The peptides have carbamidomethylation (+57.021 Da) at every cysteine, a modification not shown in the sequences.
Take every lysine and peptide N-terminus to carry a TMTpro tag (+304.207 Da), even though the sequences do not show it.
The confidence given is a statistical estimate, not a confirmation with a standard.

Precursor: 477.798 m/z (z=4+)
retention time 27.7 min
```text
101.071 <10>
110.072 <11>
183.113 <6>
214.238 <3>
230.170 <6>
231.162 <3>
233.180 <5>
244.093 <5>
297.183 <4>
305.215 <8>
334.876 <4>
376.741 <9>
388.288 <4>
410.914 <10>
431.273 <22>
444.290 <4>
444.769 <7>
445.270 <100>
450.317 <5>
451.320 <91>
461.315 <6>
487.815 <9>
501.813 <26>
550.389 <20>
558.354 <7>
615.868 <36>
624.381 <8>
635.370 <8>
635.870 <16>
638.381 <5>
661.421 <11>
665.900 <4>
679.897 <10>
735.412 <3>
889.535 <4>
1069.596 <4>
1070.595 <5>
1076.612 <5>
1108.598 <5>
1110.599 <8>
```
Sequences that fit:
1) RPPPHILDQVK: secure, 99%
Elemental formula: C75[13C]14H148N20[15N]4O21
Calculated monoisotopic mass: 1907.1602 Da
Explained intensity: 73%
Bond coverage: 8 of 10
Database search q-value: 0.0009
From protein: Integrator complex subunit 1 (INTS1, Q8N201)
Precursor neutral mass: 1907.163 Da
What each peak is:
- 451.320: y1
- 550.389: y2
- 461.315: b1
- 231.162: b1^2
- 376.741: b4^2
- 889.535: b5
- 445.270: b5^2
- 297.183: b5^3
- 501.813: b6^2
- 334.876: b6^3
- 558.354: b7^2
- 615.868: b8^2
- 410.914: b8^3
- 679.897: b9^2
- 661.421: y3-NH3
- 244.093: int(DQ)
- 101.071: immonium Q
- 110.072: immonium H
- 305.215: tag ion

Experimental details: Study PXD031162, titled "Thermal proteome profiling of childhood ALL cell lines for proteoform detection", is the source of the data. The sample was prepared from Homo sapiens. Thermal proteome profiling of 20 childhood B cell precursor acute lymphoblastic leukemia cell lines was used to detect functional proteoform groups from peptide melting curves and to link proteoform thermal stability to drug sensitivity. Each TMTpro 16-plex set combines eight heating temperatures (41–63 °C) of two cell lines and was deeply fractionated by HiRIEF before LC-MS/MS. Sample conditions: material: cells; health: childhood B cell precursor acute lymphoblastic leukemia; extract: soluble protein after heat treatment; fraction: 56. Protein digestion was performed with trypsin. Instrument: Q Exactive HF; fragmentation: HCD.